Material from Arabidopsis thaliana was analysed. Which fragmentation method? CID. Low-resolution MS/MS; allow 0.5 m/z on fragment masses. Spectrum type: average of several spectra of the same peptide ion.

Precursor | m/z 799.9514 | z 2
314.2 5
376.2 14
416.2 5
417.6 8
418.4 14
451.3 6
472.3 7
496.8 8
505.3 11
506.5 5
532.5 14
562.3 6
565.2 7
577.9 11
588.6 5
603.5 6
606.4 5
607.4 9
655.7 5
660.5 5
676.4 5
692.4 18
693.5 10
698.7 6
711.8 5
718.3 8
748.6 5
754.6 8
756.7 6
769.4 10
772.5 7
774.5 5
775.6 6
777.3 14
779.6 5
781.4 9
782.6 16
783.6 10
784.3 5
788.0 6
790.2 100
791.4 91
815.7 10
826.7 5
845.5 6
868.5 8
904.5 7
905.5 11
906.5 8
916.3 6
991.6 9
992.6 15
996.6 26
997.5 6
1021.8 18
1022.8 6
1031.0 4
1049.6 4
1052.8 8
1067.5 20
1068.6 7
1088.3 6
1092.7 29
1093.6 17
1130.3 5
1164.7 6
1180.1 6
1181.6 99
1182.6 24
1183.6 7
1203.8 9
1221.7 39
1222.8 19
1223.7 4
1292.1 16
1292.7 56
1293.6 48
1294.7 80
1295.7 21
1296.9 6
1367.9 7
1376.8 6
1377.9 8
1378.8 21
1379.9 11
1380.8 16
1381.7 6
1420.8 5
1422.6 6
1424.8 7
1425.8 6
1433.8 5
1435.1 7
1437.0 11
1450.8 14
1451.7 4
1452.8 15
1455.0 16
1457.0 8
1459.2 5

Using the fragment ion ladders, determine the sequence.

At charge 2+, a precursor m/z of 799.9514 gives a neutral mass of 1597.888 Da.

y-ion series, C-terminus onward, starting at 19.018 (water plus a proton):
y ion 607.4: +588.4 = maybe K(+304.21) + R; order not shown
y ion 754.6: +147.2 = F
y ion 868.5: +113.9 = N
y ion 996.6: +128.1 = maybe Q, or A + G; order not shown
y ion 1067.5: +70.9 = A
y ion 1181.6: +114.1 = N
From the last y ion up to MH+: 417.3 = L/I with the terminal +304.21

b series from the N-terminal end, starting value H+ (1.007):
b1 418.4: +417.4 = L/I with the terminal +304.21
b2 532.5: +114.1 = N
b3 603.5: +71.0 = A
b4 660.5: +57.0 = G
b6 845.5: +185.0 = maybe A + N, or G + Q; order not shown
b7 992.6: +147.1 = F
b ion 1367.9: +375.3 = a gap, not read here
b ion 1424.8: +56.9 = G
How far from the last b ion to MH+ minus water? 156.1 = R

Between the cleavages of b 660.5 and y 868.5, by the precursor mass: 70.9 = A

Reading, N- to C-terminus: [+304.2054]-LNAGANF{375.3}GR (unresolved stretches are given as masses). L is written for L/I.

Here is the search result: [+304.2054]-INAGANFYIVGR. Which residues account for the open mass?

Gap 375.3 -> YIV (375.216)
The peptide's calculated mass is 1597.888 Da.

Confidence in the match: almost certain
Peak labels: 314.2 is y3-NH3 | 418.4 is b1 | 532.5 is b2 | 603.5 is b3 | 607.4 is y5 | 660.5 is b4 | 754.6 is y6 | 845.5 is b6 | 868.5 is y7 | 992.6 is b7 | 996.6 is y9 | 997.5 is y9 isotope | 1067.5 is y10 | 1068.6 is y10 isotope | 1164.7 is y11-NH3 | 1181.6 is y11 | 1182.6 is y11 isotope | 1367.9 is b10 | 1424.8 is b11 | 1425.8 is b11 isotope